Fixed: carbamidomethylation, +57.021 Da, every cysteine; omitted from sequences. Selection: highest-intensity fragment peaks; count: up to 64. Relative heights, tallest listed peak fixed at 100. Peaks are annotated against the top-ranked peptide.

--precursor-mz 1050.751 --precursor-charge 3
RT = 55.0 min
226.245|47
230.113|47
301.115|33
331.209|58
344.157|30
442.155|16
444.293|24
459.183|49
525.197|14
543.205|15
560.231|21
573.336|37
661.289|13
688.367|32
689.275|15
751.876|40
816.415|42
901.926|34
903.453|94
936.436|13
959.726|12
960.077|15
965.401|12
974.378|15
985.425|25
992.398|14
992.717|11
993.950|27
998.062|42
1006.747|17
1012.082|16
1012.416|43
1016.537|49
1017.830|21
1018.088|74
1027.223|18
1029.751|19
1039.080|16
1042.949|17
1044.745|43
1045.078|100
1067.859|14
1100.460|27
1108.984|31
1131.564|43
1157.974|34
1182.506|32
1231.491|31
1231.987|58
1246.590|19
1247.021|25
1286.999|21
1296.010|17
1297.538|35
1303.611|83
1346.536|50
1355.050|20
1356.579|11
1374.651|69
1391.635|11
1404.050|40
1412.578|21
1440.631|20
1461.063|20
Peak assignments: 331.209 is y3 +GVR; 444.293 is y4 +I; 573.336 is y5 +E; 688.367 is y6 +D; 816.415 is y7 +Q; 903.453 is y8 +S; 1016.537 is y9 +L; 1131.564 is y10 +D; 1246.590 is y11 +D; 1303.611 is y12 +G; 1374.651 is y13 +A; 751.876 is y14²⁺ +K; 901.926 is y17²⁺ +GNE; 985.425 is y18²⁺ +S[+79.9663]; 1042.949 is y19²⁺ +D; 1100.460 is y20²⁺ +D; 1157.974 is y21²⁺ +D; 1231.491 is y22²⁺ +M[+15.9949]; 1296.010 is y23²⁺ +E; 1346.536 is y24²⁺ +T; 1404.050 is y25²⁺ +D; 1461.063 is y26²⁺ +N; 974.378 is y26³⁺; 998.062 is y27³⁺ +A; 230.113 is b3 +SAA; 344.157 is b4 +N; 459.183 is b5 +D; 560.231 is b6 +T; 689.275 is b7 +E; 1067.859 is b20²⁺; 936.436 is y18-H3PO4²⁺; 993.950 is y19-H3PO4²⁺; 1108.984 is y21-H3PO4²⁺; 1182.506 is y22-H3PO4²⁺; 1247.021 is y23-H3PO4²⁺; 1286.999 is y23-H2O²⁺; 1297.538 is y24-H3PO4²⁺; 1355.050 is y25-H3PO4²⁺; 442.155 is b5-NH3; 543.205 is b6-NH3; 1018.088 is p-H3PO4³⁺; 1044.745 is p-H2O³⁺; 1045.078 is p-NH3³⁺; 301.115 is int(AND); 1231.987 is y22²⁺ iso1
Putative peptide: SAANDTEM[+15.9949]DDDS[+79.9663]GNEKAGDDLSQDEIGVR, almost certain, 99%
PTMs: oxidation on M8 and phosphorylation on S12 | Chemical formula: C118H189N36O61PS | Theoretical neutral mass: 3149.2252 Da | Bond coverage: 23 of 28 | Observed mass: 3149.231 Da | Stretches of unproven order: S1-A2, G13-E15, G27-R29

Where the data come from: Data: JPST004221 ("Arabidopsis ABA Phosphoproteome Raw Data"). Species: Arabidopsis thaliana. Recorded for this sample: strain: Col-0; genotype: wild type; material: shoot; treatment: abscisic acid (ABA); dose: 50 µM; time: 90 min; extract: phosphopeptide enrichment (HAMMOC). Digestion enzyme: trypsin. Fragmentation was carried out by HCD, with Q Exactive as the instrument.